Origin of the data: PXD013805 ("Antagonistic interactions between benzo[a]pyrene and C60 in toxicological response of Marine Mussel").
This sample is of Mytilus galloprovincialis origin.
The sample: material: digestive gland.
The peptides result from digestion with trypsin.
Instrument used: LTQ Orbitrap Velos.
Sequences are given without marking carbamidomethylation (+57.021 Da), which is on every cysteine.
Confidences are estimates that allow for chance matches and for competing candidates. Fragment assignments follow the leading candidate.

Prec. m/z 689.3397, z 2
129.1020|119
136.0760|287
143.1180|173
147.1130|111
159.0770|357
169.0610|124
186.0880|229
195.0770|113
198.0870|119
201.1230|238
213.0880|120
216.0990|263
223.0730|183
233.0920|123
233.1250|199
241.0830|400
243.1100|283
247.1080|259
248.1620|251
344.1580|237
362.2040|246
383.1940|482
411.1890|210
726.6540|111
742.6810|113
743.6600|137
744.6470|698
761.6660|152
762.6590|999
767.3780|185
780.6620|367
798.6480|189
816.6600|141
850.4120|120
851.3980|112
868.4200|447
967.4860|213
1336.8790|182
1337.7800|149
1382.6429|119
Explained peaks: a4 at 383.1940, y8 at 868.4200, b2 at 241.0830, imm Y at 136.0760, int GGQ at 243.1100, int TGG at 216.0990, y2 at 248.1620, y3 at 362.2040, int TGGQ at 344.1580, y9 at 967.4860, b4 at 411.1890, y7 at 767.3780, b2-H2O at 223.0730, y8-H2O at 850.4120, a2 at 213.0880, int TGG-H2O at 198.0870, y1-H2O at 129.1020, y8-NH3 at 851.3980, y1 at 147.1130
Putative IDs: {"(pyro)-QEGLVTGGQYNTK": "99%"}
Mods: cyclisation to pyroglutamate on the N-terminus
Theoretical neutral mass: 1376.6572 Da
Matched intensity: 46%
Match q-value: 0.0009
Protein: Cathepsin B-like cysteine proteinase (MGAL_10B076451, A0A8B6DHE3)
Location: 167-179
Order not shown by the fragments: Q1-E2, G3-L4, G7-Y10